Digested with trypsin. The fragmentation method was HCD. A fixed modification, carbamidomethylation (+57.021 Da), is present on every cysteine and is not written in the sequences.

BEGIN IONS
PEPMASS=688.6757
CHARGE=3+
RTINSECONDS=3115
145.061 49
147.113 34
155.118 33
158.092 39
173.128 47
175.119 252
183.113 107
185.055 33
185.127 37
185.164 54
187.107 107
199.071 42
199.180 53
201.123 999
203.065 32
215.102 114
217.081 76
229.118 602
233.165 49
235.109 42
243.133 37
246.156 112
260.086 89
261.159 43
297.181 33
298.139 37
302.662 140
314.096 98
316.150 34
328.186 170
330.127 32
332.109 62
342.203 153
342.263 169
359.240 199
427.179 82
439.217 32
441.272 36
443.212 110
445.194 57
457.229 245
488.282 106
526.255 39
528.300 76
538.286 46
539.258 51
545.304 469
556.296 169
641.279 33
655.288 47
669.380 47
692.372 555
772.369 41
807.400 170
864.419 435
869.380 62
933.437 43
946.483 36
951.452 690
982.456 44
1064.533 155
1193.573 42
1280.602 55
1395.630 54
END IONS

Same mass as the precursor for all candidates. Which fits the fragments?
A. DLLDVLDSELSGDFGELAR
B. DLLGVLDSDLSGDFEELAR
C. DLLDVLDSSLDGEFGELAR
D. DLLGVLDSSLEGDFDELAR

Final answer: A, DLLDVLDSELSGDFGELAR.

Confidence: confident
Identified fragments:
145.061,int(SG)
158.092,y(1)-NH3+
175.119,y(1)+
185.055,int(DS-H2O)
185.127,int(LA)
187.107,int(DV-CO)
199.071,int(SE-H2O)
201.123,a(2)+
203.065,int(DS)
215.102,int(DV)
217.081,int(SE)
229.118,b(2)+
243.133,int(EL)
246.156,y(2)+
260.086,int(SGD)
298.139,int(LDS-H2O)
314.096,int(DSE-H2O)
316.150,int(LDS)
328.186,int(LDV)
332.109,int(DSE)
342.203,b(3)+
359.240,y(3)+
439.217,b(4)-H2O+
441.272,int(LLDV)
443.212,int(DVLD)
445.194,int(LDSE)
457.229,b(4)+
488.282,y(4)+
528.300,a(5)+
538.286,b(5)-H2O+
545.304,y(5)+
556.296,b(5)+
669.380,b(6)+
692.372,y(6)+
807.400,y(7)+
864.419,y(8)+
933.437,y(9)-H2O+
951.452,y(9)+
1064.533,y(10)+
1193.573,y(11)+
1280.602,y(12)+
1395.630,y(13)+